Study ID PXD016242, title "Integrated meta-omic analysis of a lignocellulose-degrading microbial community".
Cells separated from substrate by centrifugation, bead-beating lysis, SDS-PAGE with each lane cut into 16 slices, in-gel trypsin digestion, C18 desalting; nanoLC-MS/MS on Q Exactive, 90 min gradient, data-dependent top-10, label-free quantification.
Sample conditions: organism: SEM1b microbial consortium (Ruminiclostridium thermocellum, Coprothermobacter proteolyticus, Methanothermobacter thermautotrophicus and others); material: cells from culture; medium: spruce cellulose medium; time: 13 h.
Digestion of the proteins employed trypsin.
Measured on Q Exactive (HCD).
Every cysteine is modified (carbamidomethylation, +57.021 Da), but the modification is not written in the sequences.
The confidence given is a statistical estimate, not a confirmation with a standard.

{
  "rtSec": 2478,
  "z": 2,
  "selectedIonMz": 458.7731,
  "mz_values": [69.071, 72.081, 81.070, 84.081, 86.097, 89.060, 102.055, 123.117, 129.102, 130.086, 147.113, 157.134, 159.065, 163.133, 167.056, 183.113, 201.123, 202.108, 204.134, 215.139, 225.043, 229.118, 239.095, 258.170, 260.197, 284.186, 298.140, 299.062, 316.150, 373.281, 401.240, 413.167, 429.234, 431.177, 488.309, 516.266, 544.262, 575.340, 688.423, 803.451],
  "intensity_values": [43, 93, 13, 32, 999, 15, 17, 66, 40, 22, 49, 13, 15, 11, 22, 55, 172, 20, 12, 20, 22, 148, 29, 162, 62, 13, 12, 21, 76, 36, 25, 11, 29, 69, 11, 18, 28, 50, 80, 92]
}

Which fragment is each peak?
{"y1 +K": 147.113, "y2 +L": 260.197, "y3 +I": 373.281, "y4 +D": 488.309, "y5 +S": 575.340, "y6 +I": 688.423, "y7 +D": 803.451, "b2 +ID": 229.118, "b4 +IS": 429.234, "b5 +D": 544.262, "y1-H2O": 129.102, "y1-NH3": 130.086, "a2": 201.123, "a4": 401.240, "a5": 516.266, "int(DIS-H2O)": 298.140, "int(DIS)": 316.150, "int(DISD)": 431.177, "imm(K-NH3)": 84.081, "imm(L/I)": 86.097}

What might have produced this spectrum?
IDISDILK - high